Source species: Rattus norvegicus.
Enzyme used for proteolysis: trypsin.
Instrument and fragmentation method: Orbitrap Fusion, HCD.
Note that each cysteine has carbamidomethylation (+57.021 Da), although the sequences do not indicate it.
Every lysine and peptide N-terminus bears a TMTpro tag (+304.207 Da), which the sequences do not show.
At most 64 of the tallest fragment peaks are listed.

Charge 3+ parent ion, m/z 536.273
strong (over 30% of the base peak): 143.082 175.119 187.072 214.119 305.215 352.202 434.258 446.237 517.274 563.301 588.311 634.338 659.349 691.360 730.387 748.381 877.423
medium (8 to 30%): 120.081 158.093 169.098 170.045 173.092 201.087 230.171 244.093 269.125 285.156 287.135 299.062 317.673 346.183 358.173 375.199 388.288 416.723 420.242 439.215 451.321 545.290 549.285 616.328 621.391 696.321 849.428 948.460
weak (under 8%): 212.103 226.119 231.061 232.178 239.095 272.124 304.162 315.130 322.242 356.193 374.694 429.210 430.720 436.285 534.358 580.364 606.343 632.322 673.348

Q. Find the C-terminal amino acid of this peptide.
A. Arginine (R).

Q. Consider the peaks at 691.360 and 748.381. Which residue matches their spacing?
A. Measured gap 57.021 versus residue mass 57.021: a match to glycine (G).

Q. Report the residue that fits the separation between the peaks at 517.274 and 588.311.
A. The step is 71.037; alanine (A) has residue mass 71.037 and matches it.

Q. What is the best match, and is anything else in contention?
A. EEAGGEAAAAAAER (99%)

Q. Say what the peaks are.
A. y1 at 175.119 | y2 at 304.162 | y3 at 375.199 | y4 at 446.237 | y5 at 517.274 | y6 at 588.311 | y7 at 659.349 | y8 at 730.387 | b1 at 434.258 | b2 at 563.301 | b3 at 634.338 | b4 at 691.360 | b5 at 748.381 | b6 at 877.423 | b7 at 948.460 | y1-NH3 at 158.093 | y2-NH3 at 287.135 | y3-NH3 at 358.173 | y4-NH3 at 429.210 | b2-H2O at 545.290 | b3-H2O at 616.328 | b4-H2O at 673.348 | a3 at 606.343 | a6 at 849.428 | int. AA at 143.082 | int. EA-CO at 173.092 | int. GE at 187.072 | int. EA at 201.087 | int. AAA at 214.119 | int. GGE at 244.093 | int. EAA at 272.124 | int. AAAA at 285.156 | int. EAGG at 315.130 | intact tag at 305.215

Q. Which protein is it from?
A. AT-rich interaction domain 1A (Arid1a, D4A3E3), residues 32 to 45.

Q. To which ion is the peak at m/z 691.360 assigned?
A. Ion b4 is the peak at m/z 691.360: the first 4 residues (EEAG), charge 1+.

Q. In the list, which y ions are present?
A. y1, y2, y3, y4, y5, y6, y7 and y8.

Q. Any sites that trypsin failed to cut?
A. No.